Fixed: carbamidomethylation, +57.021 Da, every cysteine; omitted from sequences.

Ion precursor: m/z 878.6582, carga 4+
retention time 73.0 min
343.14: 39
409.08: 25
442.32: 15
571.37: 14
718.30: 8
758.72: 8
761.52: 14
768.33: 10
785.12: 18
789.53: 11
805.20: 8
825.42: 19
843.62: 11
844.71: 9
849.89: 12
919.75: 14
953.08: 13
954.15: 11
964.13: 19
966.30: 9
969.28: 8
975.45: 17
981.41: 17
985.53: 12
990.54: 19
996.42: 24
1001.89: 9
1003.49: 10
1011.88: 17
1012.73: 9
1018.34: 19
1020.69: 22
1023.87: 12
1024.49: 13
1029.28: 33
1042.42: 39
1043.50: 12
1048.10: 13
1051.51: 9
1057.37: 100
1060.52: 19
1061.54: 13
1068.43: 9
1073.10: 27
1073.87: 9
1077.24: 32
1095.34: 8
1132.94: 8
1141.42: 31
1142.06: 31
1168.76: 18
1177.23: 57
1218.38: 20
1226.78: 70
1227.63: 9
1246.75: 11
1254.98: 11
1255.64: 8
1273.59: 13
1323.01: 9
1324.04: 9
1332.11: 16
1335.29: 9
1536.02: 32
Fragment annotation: 343.14 (y3); 442.32 (y4); 571.37 (y5); 843.62 (y8); 1003.49 (y9); 1060.52 (y10); 409.08 (b3); 981.41 (b8); 964.13 (b16++); 1020.69 (b17++); 1077.24 (b18++); 1141.42 (b19++); 1177.23 (b20++); 1226.78 (b21++); 1254.98 (b22++); 1335.29 (b23++); 1536.02 (b27++); 768.33 (y7-H2O); 825.42 (y8-H2O); 985.53 (y9-H2O); 1042.42 (y10-H2O); 1043.50 (y10-H2O isotope); 1061.54 (y10 isotope)
Candidate peptides:
* NYMVQTEDQYGFIHEALLEAVGCGNTEVPAR (0.99)
Modifications: only the fixed ones | Molecular formula: C152H231N41O51S2 | Calculated mass: 3510.6184 Da | Mass error: -4.2 ppm | Bond coverage: 13 of 30 | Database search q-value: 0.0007 | Organism: Mus musculus | Observed mass: 3510.604 Da

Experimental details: The study's record names Mus musculus and Rattus norvegicus. Sample details: material: brain membrane fraction; treatment: affinity purification with anti-PTPRS; method: Orbitrap Elite, CID top10. The proteins were cleaved with trypsin. The fragments were produced by CID. MS2 resolution: low (0.5 m/z tolerance).